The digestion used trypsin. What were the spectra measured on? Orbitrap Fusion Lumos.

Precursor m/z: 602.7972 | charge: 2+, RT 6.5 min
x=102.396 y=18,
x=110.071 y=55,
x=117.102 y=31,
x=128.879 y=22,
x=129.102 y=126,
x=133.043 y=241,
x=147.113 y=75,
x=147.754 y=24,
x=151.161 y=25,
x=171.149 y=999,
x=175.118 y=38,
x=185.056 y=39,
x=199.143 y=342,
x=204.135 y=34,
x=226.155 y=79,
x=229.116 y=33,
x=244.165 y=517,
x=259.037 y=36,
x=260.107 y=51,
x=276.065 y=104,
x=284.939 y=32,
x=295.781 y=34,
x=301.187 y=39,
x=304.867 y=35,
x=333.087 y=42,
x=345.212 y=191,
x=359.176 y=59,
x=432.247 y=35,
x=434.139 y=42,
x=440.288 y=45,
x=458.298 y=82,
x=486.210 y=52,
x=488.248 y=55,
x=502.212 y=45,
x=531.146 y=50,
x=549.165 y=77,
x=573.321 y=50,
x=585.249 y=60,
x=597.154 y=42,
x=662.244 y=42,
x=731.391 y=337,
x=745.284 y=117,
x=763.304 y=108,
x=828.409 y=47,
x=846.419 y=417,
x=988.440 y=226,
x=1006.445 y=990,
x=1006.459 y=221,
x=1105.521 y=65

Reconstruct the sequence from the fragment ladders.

For precursor m/z 602.7972 and charge 2+: neutral mass 1203.580 Da.

y ladder (C-terminus first), start = water + proton (19.018):
y1 147.113: +128.095 = K
y2 244.165: +97.052 = P
y3 345.212: +101.047 = T
y4 458.298: +113.086 = L/I
y5 573.321: +115.023 = D
y7 731.391: +158.070 = a gap that could be A + S, or G + T
y8 846.419: +115.028 = D
y9 1006.445: +160.026 = C(+57.02)
y10 1105.521: +99.076 = V
Spacing between the final y ion and MH+: 99.07 = V

b ladder (N-terminus first), start = proton (1.007):
b2 199.143: +198.136 = tentatively V + V
b3 359.176: +160.033 = C(+57.02)

Putting the steps together: VVC[Carbamidomethyl]D<gap 158.070>DLTPK. This is not a full sequence. Any L could be I.

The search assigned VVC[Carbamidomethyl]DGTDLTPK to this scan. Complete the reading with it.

- GT: calculated 158.069, observed 158.070
The peptide's calculated mass is 1203.581 Da.

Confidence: 0.99
Annotation: {"y(1)": 147.113, "y(2)": 244.165, "y(3)": 345.212, "y(4)": 458.298, "y(5)": 573.321, "y(7)": 731.391, "y(8)": 846.419, "y(9)": 1006.445, "y(10)": 1105.521, "b(2)": 199.143, "b(3)": 359.176, "y(1)-H2O": 129.102, "y(2)-H2O": 226.155, "y(4)-H2O": 440.288, "y(8)-H2O": 828.409, "y(9)-H2O": 988.440, "a(2)": 171.149, "internal DL": 229.116, "internal VC[Carbamidomethyl]": 260.107, "internal C[Carbamidomethyl]D": 276.065, "internal C[Carbamidomethyl]DG": 333.087, "imm. C(cam)": 133.043}